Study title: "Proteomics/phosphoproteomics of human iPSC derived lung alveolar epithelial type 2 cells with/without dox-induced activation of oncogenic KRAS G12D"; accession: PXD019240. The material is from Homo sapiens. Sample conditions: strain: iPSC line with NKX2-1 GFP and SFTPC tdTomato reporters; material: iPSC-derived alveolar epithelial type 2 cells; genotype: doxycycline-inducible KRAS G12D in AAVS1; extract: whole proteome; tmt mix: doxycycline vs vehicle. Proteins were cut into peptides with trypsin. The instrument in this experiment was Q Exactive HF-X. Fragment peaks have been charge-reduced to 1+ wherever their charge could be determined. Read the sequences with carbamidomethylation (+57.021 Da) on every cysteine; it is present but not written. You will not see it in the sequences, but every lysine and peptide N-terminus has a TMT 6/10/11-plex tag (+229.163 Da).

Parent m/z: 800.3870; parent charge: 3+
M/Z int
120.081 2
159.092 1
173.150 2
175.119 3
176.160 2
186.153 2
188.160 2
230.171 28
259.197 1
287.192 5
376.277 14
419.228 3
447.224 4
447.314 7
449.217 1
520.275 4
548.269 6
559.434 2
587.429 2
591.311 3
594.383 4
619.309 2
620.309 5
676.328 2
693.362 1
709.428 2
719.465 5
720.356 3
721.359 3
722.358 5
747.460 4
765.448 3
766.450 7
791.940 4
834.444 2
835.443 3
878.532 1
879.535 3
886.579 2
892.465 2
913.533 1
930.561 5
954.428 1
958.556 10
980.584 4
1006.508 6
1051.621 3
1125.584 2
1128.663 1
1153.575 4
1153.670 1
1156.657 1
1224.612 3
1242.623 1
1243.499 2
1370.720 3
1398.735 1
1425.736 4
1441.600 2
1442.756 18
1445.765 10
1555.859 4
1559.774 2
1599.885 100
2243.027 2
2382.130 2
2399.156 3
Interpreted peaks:
| m/z | ion |
|---|---|
| 175.119 | y1 +R |
| 954.428 | y7 |
| 1243.499 | y9 +CE |
| 1441.600 | y11 +PT |
| 587.429 | b1 +K |
| 747.460 | b2 +C |
| 958.556 | b4 +PN |
| 1156.657 | b6 +PT |
| 1559.774 | b9 +CEN |
| 559.434 | a1 |
| 719.465 | a2 |
| 930.561 | a4 |
| 1128.663 | a6 |
| 2399.156 | prec |
| 120.081 | imm. F |
| 159.092 | imm. W |
| 230.171 | whole tag |
Hits:
1) KCPNPTCENMNFSWR: probable
Chemical formula: C97[13C]8H161N27[15N]2O29S3; Monoisotopic mass: 2398.1386 Da; Share of listed intensity explained: 22%; Backbone bonds with an ion: 7 of 14; Observed mass: 2398.139 Da; Specificity: one end was not made by the enzyme; Order not fixed by the main ion series: P3-N4, P5-T6, C7-E8, M10-W14